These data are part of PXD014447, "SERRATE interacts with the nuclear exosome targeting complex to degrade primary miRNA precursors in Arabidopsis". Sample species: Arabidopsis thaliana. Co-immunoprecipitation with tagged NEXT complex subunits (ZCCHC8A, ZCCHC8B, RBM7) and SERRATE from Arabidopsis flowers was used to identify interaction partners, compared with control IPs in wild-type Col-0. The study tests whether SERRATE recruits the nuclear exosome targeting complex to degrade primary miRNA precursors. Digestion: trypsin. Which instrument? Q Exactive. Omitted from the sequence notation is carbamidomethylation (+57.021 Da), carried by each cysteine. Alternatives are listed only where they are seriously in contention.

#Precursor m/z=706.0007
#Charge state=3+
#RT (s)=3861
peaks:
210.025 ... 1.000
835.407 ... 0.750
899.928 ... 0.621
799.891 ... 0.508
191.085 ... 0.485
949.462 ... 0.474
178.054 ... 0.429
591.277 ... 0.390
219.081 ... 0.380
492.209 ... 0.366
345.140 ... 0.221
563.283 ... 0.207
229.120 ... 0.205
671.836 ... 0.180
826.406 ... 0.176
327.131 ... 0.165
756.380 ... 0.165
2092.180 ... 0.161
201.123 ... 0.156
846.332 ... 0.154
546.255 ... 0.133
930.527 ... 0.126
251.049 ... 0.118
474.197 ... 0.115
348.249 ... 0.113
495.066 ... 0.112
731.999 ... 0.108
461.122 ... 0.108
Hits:
1. SMVEASTSDYDKEKLQER (confidence 90%)
Modifications: none
Precursor error: +0.6 ppm
Intensity explained: 50%
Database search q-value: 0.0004
Observed mass: 2114.980 Da
Peak annotations: 930.53 -> y7; 756.38 -> y12++; 799.89 -> y13++; 835.41 -> y14++; 899.93 -> y15++; 949.46 -> y16++; 219.08 -> b2; 826.41 -> y14-H2O++; 191.09 -> a2; 201.12 -> int VE-CO; 229.12 -> int VE